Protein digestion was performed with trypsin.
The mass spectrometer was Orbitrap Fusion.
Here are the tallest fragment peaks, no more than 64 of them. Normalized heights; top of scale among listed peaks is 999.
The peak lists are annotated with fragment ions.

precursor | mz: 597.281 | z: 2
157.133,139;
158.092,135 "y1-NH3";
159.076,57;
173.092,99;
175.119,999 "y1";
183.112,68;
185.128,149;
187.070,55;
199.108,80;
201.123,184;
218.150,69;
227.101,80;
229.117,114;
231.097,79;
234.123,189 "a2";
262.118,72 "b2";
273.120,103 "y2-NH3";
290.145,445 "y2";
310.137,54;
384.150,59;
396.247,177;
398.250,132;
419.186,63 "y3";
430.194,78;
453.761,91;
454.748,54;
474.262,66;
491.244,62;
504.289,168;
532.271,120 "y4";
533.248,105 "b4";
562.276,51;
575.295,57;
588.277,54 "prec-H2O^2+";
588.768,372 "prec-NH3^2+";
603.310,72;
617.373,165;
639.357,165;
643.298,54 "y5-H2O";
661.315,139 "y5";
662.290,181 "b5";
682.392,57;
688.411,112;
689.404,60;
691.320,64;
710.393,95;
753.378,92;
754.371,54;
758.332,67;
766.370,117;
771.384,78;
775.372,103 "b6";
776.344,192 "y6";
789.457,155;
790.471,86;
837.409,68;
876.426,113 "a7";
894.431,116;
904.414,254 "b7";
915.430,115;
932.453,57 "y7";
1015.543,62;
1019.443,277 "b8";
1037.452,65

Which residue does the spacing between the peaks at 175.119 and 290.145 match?
Difference 115.026, in line with aspartate (D) (residue mass 115.027).

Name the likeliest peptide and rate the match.
- NFRDEIEDR, confident
Likely also present: EVIKDADPETALSNKR/3 at m/z 595.98, with 229.117 is b2, 504.289 is y4, 617.373 is y5, 688.411 is y6, 771.384 is b7, 789.457 is y7